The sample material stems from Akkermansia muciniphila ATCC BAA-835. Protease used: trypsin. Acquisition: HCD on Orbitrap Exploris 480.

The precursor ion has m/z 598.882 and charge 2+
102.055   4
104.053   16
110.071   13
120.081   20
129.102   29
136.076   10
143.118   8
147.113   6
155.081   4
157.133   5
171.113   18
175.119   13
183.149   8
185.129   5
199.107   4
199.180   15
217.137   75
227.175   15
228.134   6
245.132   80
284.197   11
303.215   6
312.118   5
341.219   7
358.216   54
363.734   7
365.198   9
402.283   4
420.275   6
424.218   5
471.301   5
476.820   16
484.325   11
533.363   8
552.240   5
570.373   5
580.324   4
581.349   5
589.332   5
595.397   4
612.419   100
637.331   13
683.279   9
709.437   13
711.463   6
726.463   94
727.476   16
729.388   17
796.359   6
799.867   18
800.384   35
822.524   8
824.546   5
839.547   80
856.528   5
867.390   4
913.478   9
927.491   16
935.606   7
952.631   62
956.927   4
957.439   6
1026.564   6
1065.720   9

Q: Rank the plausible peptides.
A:
1) MLLLNPIVRK: 99%

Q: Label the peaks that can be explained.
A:
104.053  immonium M
129.102  y1-H2O
147.113  y1
199.180  internal LL-CO
217.137  a2
227.175  internal LL
228.134  internal LN
245.132  b2
303.215  y2
341.219  internal LLN
358.216  b3
363.734  y6++
402.283  y3
420.275  y7++
471.301  b4
476.820  y8++
533.363  y9++
595.397  y5-NH3
612.419  y5
709.437  y6-NH3
726.463  y6
822.524  y7-NH3
839.547  y7
935.606  y8-NH3
952.631  y8
1065.720  y9

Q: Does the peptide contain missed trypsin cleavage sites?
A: The peptide has 1, after R9.

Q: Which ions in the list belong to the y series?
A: y1, y2, y3, y5, y6, y7, y8 and y9.